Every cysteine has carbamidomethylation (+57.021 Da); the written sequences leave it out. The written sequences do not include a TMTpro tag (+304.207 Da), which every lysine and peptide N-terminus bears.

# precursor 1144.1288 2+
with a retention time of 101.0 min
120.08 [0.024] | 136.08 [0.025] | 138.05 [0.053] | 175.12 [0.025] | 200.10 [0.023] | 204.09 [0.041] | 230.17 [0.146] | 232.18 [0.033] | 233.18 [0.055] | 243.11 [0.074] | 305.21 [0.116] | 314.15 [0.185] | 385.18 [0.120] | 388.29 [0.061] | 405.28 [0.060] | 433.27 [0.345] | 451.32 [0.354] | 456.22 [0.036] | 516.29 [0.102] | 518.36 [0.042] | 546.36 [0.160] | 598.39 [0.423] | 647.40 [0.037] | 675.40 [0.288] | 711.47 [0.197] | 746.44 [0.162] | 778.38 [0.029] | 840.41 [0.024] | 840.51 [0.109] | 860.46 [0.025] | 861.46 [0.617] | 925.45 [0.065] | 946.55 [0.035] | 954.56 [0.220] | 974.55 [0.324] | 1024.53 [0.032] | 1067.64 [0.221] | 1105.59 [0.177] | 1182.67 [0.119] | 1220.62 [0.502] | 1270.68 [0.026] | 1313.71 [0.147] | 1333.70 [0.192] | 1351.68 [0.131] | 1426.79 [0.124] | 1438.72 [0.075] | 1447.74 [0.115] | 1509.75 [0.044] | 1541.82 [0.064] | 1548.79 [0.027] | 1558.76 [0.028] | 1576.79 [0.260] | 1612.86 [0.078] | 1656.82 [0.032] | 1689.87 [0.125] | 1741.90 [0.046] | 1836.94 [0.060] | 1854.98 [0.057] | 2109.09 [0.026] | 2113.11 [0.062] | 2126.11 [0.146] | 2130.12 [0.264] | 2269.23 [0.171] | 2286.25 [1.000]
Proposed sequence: QLEADIMDINEIFK (confident)
Formula: C90[13C]14H169N19[15N]4O31S | Calculated monoisotopic mass: 2286.2427 Da | Error: +0.2 ppm | Explained intensity: 65% | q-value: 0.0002 | Protein: Syntaxin-7 (Stx7, O70257) | Protein positions: 177-190 | Protein's organism: Rattus norvegicus | Precursor neutral mass: 2286.243 Da | Order not fixed by the main ion series: none
Ions assigned: 120.08 (imm F), 305.21 (whole tag), 405.28 (a1+), 433.27 (b1+), 451.32 (y1+), 518.36 (a2+), 546.36 (b2+), 598.39 (y2+), 647.40 (a3+), 675.40 (b3+), 711.47 (y3+), 746.44 (b4+), 840.51 (y4+), 861.46 (b5+), 946.55 (a6+), 954.56 (y5+), 974.55 (b6+), 1067.64 (y6+), 1105.59 (b7+), 1182.67 (y7+), 1220.62 (b8+), 1313.71 (y8+), 1333.70 (b9+), 1426.79 (y9+), 1447.74 (b10+), 1541.82 (y10+), 1548.79 (a11+), 1558.76 (b11-H2O+), 1576.79 (b11+), 1612.86 (y11+), 1689.87 (b12+), 1741.90 (y12+), 1836.94 (b13+), 1854.98 (y13+)

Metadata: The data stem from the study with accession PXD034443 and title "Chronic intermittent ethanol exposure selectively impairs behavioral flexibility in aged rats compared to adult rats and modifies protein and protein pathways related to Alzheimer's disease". The sample derives from Rattus norvegicus. The sample: material: hippocampus; time: young adult (8 weeks old at start); tmt mix: ethanol gavage and water gavage rats; fraction: 24. The digestion used trypsin. Acquisition was done on Q Exactive HF.